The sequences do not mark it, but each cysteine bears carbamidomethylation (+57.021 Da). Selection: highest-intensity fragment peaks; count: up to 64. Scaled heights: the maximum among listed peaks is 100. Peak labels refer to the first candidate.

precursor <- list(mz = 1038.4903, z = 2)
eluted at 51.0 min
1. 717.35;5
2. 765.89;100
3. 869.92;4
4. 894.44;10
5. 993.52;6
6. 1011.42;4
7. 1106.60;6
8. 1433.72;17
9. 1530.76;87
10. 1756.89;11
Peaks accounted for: y7 = 894.44, y8 = 993.52, y9 = 1106.60, y12 = 1433.72, y12^2 = 717.35, y13 = 1530.76, y13^2 = 765.89, y15-H2O^2 = 869.92
Proposed sequence: DGFPEPPDDLVSAWDIFR
Match confidence: 90%
Error: +1.2 ppm
Share of listed intensity explained: 94%
Bonds covered: 5 of 17
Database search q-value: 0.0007
Observed mass: 2074.966 Da
Order taken from the database: D1-E5, P7-D9, S12-R18

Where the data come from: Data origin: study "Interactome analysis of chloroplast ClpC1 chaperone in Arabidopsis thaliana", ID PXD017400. The sample material stems from Arabidopsis thaliana. The digestion used trypsin. Which instrument? Q Exactive.